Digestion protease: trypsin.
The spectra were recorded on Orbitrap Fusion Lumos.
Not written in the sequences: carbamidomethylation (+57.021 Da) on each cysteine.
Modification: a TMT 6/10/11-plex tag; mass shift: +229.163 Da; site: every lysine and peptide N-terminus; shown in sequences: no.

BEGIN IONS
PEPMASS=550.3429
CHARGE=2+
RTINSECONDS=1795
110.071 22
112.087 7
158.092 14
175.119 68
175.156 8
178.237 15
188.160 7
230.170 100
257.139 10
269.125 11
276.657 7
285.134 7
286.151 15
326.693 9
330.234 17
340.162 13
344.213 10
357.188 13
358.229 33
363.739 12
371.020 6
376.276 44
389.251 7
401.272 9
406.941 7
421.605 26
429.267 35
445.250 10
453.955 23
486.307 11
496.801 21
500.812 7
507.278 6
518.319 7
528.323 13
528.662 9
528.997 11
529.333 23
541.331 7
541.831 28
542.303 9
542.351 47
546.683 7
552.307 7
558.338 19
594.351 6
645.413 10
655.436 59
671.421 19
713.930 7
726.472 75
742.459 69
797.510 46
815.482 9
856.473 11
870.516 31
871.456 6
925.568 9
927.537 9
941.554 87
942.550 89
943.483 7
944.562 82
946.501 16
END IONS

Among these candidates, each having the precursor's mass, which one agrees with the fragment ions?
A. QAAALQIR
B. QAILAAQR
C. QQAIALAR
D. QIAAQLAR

B

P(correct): 0.99
Annotation:
mz,ion
230.170,tag ion
726.472,b5
742.459,y7
175.119,y1
655.436,b4
542.351,b3
797.510,b6
429.267,b2
358.229,b1
541.831,precursor-17^2
671.421,y6
558.338,y5
330.234,a1
286.151,y2-17
158.092,y1-17
357.188,y3-17
445.250,y4
925.568,b7
401.272,a2
112.087,imm R-17